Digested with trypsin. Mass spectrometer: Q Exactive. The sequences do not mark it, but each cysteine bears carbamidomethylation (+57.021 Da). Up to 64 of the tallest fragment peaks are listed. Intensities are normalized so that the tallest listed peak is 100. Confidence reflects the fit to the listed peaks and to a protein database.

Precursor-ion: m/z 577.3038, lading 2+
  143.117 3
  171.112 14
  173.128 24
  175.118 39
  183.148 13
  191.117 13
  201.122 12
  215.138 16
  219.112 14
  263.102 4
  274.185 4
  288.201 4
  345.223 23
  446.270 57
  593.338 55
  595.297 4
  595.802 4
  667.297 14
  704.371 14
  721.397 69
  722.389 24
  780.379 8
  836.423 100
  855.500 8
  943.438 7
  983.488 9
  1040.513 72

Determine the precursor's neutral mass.
The neutral mass is 1152.593 Da, from (m/z − 1.00728) × 2.

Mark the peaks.
ion	m/z
a_2	143.12
b_2	171.11
y_1	175.12
FD internal	263.10
y_2	274.19
y_3	345.22
y_4	446.27
y_5	593.34
y_6-NH3	704.37
y_6	721.40
y_7	836.42
y_8	983.49
y_9	1040.51

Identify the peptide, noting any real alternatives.
* LGFDQFTAVR	99%

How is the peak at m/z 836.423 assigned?
The signal at m/z 836.423 is annotated y_7: the last 7 residues (DQFTAVR), charge 1+.

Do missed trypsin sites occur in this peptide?
No, none.